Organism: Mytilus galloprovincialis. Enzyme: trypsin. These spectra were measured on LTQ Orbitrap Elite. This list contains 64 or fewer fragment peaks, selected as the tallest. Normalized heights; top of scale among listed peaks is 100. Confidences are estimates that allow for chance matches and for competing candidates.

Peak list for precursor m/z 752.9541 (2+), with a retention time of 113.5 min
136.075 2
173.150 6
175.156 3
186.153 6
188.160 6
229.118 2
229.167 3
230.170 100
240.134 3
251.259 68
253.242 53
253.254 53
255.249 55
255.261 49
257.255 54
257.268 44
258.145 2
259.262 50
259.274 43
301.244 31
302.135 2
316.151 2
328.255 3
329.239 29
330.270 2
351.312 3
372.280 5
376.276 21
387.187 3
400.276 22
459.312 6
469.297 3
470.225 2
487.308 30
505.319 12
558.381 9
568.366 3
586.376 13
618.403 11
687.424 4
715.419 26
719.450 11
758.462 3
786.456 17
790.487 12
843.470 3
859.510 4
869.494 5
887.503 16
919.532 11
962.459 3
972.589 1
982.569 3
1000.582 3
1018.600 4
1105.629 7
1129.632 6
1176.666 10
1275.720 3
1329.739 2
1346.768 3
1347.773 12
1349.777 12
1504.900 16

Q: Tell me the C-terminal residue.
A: K (lysine).

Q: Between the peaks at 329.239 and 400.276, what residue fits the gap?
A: A gap of 71.037 fits alanine (A), residue mass 71.037.

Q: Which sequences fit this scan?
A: (tmt)-VASVEATLEK(tmt)
Estimated confidence: 0.99

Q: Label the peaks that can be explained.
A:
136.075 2 n/a
173.150 6 n/a
175.156 3 n/a
186.153 6 n/a
188.160 6 n/a
229.118 2 n/a
229.167 3 n/a
230.170 100 tag ion
240.134 3 internal-ASV-H2O
251.259 68 n/a
253.242 53 n/a
253.254 53 n/a
255.249 55 n/a
255.261 49 n/a
257.255 54 n/a
257.268 44 n/a
258.145 2 internal-ASV
259.262 50 n/a
259.274 43 n/a
301.244 31 a1
302.135 2 internal-EAT
316.151 2 internal-SVE
328.255 3 n/a
329.239 29 b1
330.270 2 n/a
351.312 3 n/a
372.280 5 a2
376.276 21 y1
387.187 3 internal-ASVE
400.276 22 b2
459.312 6 a3
469.297 3 b3-H2O
470.225 2 n/a
487.308 30 b3
505.319 12 y2
558.381 9 a4
568.366 3 b4-H2O
586.376 13 b4
618.403 11 y3
687.424 4 a5
715.419 26 b5
719.450 11 y4
758.462 3 a6
786.456 17 b6
790.487 12 y5
843.470 3 n/a
859.510 4 a7
869.494 5 b7-H2O
887.503 16 b7
919.532 11 y6
962.459 3 n/a
972.589 1 a8
982.569 3 b8-H2O
1000.582 3 b8
1018.600 4 y7
1105.629 7 y8
1129.632 6 b9
1176.666 10 y9
1275.720 3 n/a
1329.739 2 n/a
1346.768 3 n/a
1347.773 12 n/a
1349.777 12 n/a
1504.900 16 p